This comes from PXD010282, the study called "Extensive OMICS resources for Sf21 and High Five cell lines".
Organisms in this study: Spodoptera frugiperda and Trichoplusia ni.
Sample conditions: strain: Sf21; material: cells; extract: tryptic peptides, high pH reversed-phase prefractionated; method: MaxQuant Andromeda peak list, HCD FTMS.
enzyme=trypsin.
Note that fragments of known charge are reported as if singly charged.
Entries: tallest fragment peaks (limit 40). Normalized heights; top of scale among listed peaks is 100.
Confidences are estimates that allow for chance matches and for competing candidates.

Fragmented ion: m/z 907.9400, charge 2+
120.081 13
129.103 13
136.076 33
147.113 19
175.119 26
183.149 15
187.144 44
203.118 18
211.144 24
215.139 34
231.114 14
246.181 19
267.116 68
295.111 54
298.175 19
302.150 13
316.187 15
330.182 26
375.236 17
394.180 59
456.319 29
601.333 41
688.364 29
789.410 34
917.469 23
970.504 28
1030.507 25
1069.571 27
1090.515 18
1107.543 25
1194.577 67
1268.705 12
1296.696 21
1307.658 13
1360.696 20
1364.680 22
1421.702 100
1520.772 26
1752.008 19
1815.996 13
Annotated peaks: F immonium (120.081), y1 (175.119), b2-CH4SO (231.114), a2 (267.116), b2 (295.111), b3-CH4SO (330.182), y3 (375.236), b3 (394.180), y5 (601.333), y6 (688.364), y7 (789.410), y8 (917.469), y9-NH3 (1090.515), y9 (1107.543), y10 (1194.577), y11 (1307.658), y12 (1364.680), y13 (1421.702), y14 (1520.772)
Best match: M[Oxidation]FVGGLSW[Trp->Kynurenin]QTSPESLR
Est. probability: 90%
Alternatives: none
Molecular formula: C79H123N21O26S
Calculated monoisotopic mass: 1813.8669 Da
Cleavages seen: 12 of 15
Observed mass: 1813.865 Da
Stretches of unproven order: M1-F2, P12-E13, S14-L15